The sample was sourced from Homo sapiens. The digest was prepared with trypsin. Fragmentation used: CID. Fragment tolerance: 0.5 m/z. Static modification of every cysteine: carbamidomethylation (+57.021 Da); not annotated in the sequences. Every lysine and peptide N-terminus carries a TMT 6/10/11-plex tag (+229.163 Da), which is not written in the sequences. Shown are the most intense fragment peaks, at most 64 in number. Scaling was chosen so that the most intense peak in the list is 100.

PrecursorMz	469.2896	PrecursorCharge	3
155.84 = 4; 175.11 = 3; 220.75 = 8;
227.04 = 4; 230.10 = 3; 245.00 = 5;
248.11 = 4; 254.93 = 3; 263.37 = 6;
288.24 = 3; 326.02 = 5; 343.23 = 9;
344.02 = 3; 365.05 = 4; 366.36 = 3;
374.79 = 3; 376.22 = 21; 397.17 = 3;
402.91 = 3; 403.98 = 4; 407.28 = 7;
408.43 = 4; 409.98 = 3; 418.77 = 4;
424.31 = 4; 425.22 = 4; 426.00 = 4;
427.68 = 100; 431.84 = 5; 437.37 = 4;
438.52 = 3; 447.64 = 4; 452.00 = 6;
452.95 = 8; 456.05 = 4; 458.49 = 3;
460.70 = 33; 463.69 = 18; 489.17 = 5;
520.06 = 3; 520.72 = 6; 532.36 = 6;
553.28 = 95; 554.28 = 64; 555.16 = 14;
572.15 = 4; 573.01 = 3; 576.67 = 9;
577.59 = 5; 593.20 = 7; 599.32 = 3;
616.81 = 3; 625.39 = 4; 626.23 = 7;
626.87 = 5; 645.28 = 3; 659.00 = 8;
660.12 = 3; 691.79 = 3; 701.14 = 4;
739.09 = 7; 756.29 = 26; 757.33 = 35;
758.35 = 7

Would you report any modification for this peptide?
Negative.

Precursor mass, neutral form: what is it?
Result 1404.847 Da; calc: (m/z − 1.00728) × 3.

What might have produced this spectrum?
1. LPLPPSFHIR [99%]

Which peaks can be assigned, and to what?
175.11 is y1; 220.75 is y5 3+ or b2 2+; 288.24 is y2; 343.23 is b1; 427.68 is y7 2+; 553.28 is b3; 572.15 is y4; 756.29 is y6

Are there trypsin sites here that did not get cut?
The peptide contains none.